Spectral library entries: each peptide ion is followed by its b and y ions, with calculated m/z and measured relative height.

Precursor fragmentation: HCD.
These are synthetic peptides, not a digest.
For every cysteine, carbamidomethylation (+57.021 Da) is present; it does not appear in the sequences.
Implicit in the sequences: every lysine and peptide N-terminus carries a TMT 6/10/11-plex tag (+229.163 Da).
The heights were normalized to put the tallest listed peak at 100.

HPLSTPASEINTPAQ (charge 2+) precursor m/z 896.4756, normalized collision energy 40
147.0764 (52) y1, 218.1135 (42) y2, 315.1663 (48) y3, 367.2291 (100) b1
416.2140 (6) y4, 464.2819 (8) b2, 467.2714 (12) b7^2, 510.7874 (4) b8^2
575.3087 (3) b9^2, 577.3660 (28) b3, 664.3979 (22) b4, 765.4457 (31) b5
933.5355 (6) b7, 1020.5676 (4) b8, 1149.6101 (11) b9, 1262.6942 (3) b10
1376.7372 (2) b11

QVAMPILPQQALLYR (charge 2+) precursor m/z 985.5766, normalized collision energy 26
175.1190 (8) y1, 338.1823 (3) y2, 358.2288 (33) b1, 451.2664 (3) y3
457.2972 (34) b2, 528.3343 (42) b3, 656.3928 (1) y11^2, 659.3748 (100) b4
756.4276 (2) b5, 869.5116 (10) b6, 982.5957 (29) b7, 988.5574 (28) y8
1101.6415 (6) y9, 1214.7256 (1) y10, 1311.7783 (41) y11, 1442.8188 (7) y12
1513.8560 (7) y13, 1612.9243 (4) y14

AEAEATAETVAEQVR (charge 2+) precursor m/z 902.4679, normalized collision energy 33
175.1190 (71) y1, 274.1874 (11) y2, 301.2073 (67) b1, 402.2459 (72) y3
430.2499 (100) b2, 501.2870 (42) b3, 531.2885 (9) y4, 602.3256 (34) y5
630.3297 (71) b4, 701.3668 (47) b5, 802.4144 (55) b6, 873.4515 (19) b7
931.4843 (13) y8, 1002.5214 (40) y9, 1103.5417 (35) b9, 1174.6062 (31) y11
1202.6102 (8) b10, 1273.6473 (8) b11, 1303.6488 (16) y12, 1374.6859 (23) y13
1402.6899 (7) b12, 1503.7285 (13) y14, 1530.7485 (3) b13, 1629.8169 (4) b14

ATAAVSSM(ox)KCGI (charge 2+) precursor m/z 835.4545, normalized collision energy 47
301.2073 (61) b1, 349.1540 (5) y3, 402.2550 (61) b2, 473.2921 (83) b3
544.3292 (100) b4, 643.3976 (41) b5, 706.4119 (17) y4, 730.4297 (21) b6
817.4617 (9) b7, 964.4971 (5) b8

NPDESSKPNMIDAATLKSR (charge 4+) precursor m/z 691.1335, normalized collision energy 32
175.1190 (5) y1, 344.2131 (25) b1, 488.3111 (100) y7^2, 545.8245 (2) y8^2
556.2928 (20) b3, 608.8323 (39) b7^2, 635.0448 (2) y13^3, 664.0555 (2) y14^3
667.8868 (2) y10^2, 685.3354 (7) b4, 693.0662 (11) y15^3, 714.3802 (7) b9^2
736.0804 (32) y16^3, 773.4346 (18) y12^2, 774.4227 (5) y17^3, 779.9004 (7) b10^2
806.7736 (27) y18^3, 863.1384 (7) b18^3, 893.9559 (30) b12^2, 929.4745 (2) b13^2

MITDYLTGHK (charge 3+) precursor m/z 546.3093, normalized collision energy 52
257.1710 (20) y2^2, 285.6817 (3) y3^2, 336.2055 (1) y4^2, 361.2107 (69) b1
376.2757 (78) y1, 474.2948 (30) b2, 513.3347 (12) y2, 570.3561 (12) y3
575.3424 (12) b3, 671.4038 (6) y4, 690.3694 (100) b4, 853.4327 (5) b5

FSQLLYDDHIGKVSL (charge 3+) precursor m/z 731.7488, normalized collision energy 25
110.0706 (15) H immonium, 491.8160 (40) y7^2, 549.3295 (40) y8^2, 592.3292 (5) b3
606.8429 (5) y9^2, 674.8404 (100) b9^2, 688.3746 (55) y10^2, 705.4133 (15) b4
759.8931 (10) b11^2, 818.4974 (15) b5, 845.5658 (30) y6, 1096.5876 (20) b7
1211.6146 (25) b8